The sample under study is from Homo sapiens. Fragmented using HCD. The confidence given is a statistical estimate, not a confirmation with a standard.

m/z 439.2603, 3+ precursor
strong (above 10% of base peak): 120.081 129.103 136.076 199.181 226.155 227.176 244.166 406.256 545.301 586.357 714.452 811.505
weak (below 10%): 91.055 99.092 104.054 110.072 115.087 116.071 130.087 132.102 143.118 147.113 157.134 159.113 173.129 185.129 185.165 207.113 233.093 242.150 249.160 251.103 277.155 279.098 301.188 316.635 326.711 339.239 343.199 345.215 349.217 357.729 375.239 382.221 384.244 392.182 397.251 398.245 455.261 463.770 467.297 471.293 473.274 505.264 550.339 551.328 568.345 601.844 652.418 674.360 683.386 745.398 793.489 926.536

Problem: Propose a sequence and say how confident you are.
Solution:
- IIYDPKLQTPK, probability 0.99

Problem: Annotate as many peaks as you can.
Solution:
y1: 147.11
y2: 244.17
y3: 345.22
y4: 473.27
y5: 586.36
y6: 714.45
y6^2: 357.73
y7: 811.51
y7^2: 406.26
y8: 926.54
y8^2: 463.77
y9^2: 545.30
y10^2: 601.84
b2: 227.18
b4: 505.26
y1-H2O: 129.10
y1-NH3: 130.09
y2-H2O: 226.16
y4-H2O: 455.26
y5-H2O: 568.35
y6-NH3^2: 349.22
y7-H2O: 793.49
y7-H2O^2: 397.25
a2: 199.18
int LQ: 242.15
int IY-CO: 249.16
int YD-CO: 251.10
int IY: 277.16
int YD: 279.10
int PKL: 339.24
int LQT: 343.20
int IYD: 392.18
int PKLQ: 467.30
int KLQT: 471.29
Imm-Y: 136.08